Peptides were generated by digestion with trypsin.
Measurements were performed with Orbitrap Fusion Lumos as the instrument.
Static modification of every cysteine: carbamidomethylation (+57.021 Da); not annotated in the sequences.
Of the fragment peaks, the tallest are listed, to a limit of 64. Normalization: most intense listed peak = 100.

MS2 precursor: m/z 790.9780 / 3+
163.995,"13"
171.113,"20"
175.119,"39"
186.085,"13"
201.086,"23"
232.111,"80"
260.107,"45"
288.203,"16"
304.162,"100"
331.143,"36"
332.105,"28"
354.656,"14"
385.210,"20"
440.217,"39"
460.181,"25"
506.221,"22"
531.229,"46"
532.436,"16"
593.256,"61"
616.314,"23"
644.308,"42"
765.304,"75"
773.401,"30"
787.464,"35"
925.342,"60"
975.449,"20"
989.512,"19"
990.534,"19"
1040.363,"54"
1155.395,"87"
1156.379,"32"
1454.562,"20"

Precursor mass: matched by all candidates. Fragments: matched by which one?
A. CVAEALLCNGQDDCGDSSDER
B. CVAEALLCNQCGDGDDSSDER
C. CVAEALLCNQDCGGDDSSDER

A fits best. Count the b and y ions that match: 13 for A, 9 for B and 9 for C.

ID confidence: confident
Explained peaks:
171.113	int(VA)
175.119	y1
201.086	int(AE)
232.111	a2
260.107	b2
304.162	y2
331.143	b3
332.105	int(CNG)
385.210	int(AEAL)
460.181	b4
506.221	y4
531.229	b5
593.256	y5
616.314	a6
644.308	b6
765.304	y7
925.342	y8
1040.363	y9
1155.395	y10